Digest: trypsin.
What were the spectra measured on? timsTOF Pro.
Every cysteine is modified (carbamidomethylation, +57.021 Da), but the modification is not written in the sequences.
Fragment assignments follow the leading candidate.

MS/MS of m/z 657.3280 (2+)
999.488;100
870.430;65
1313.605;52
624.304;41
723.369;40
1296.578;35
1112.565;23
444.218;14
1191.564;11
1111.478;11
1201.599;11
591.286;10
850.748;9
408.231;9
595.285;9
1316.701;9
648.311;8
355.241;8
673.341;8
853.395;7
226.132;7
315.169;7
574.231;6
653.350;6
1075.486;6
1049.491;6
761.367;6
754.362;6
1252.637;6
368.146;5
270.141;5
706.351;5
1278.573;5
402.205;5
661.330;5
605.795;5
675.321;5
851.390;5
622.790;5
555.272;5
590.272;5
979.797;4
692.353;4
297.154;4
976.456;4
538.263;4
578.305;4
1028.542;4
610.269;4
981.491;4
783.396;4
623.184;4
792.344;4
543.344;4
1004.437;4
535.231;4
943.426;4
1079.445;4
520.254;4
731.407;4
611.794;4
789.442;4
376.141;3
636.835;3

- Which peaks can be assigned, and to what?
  {"408.23": "y3", "624.30": "y5", "723.37": "y6", "870.43": "y7", "999.49": "y8", "1112.57": "y9", "315.17": "b3", "444.22": "b4", "591.29": "b5", "520.25": "y4-NH3", "706.35": "y6-NH3", "853.40": "y7-NH3", "981.49": "y8-H2O", "297.15": "b3-H2O", "648.31": "p-H2O 2+"}

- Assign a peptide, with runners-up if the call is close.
  NSLEFVSENFK - secure, 99%

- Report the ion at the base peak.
  At m/z 999.488 the ion is y8, which denotes the last 8 residues (EFVSENFK), charge 1+.

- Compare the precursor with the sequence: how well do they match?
  Calc. m/z 657.3222, error +8.8 ppm.